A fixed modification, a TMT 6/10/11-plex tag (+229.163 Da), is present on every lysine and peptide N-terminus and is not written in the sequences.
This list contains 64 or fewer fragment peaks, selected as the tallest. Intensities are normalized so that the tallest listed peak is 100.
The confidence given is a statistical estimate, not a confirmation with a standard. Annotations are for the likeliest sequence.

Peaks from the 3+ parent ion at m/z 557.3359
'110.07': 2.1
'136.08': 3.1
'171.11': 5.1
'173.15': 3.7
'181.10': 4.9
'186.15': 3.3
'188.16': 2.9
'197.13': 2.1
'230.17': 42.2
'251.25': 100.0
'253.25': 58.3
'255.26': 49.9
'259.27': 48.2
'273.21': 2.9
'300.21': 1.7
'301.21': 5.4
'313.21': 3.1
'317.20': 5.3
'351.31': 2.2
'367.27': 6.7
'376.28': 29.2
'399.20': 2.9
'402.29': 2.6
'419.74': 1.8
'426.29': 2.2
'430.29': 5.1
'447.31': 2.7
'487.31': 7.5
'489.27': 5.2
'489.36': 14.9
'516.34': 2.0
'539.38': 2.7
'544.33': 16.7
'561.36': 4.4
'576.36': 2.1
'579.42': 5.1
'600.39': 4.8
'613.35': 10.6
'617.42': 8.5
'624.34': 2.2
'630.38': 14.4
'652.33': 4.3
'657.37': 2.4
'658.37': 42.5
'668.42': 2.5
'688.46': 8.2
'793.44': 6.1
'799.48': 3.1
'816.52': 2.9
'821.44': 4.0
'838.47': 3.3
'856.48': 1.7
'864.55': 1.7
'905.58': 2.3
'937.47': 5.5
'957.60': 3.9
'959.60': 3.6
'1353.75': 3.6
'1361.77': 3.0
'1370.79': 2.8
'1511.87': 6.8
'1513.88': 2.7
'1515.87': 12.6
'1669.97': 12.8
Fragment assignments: y1 at 376.28, y2²⁺ at 367.27, y4 at 905.58, b1 at 301.21, b3 at 489.27, b4 at 652.33, b7 at 937.47, a1 at 273.21, a4 at 624.34, Imm-Y at 136.08, tag ion at 230.17
Putative peptide: AMGYLGDKK (0.90)
Modifications: only the fixed ones; Elemental formula: C67[13C]12H131N14[15N]3O19S; Monoisotopic mass: 1668.9841 Da; Error: +1.0 ppm; Bond coverage: 6 of 8; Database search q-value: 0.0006; Protein's organism: Pisum sativum; Neutral mass: 1668.986 Da

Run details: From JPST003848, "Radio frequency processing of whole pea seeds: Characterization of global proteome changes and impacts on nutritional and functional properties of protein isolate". The sample originates from Lathyrus oleraceus subsp. oleraceus. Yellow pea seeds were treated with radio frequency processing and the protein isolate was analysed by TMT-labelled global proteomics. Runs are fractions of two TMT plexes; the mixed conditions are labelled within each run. Experimental condition: material: seed protein isolate. Protease for the digest: trypsin. The instrument in this experiment was Q Exactive.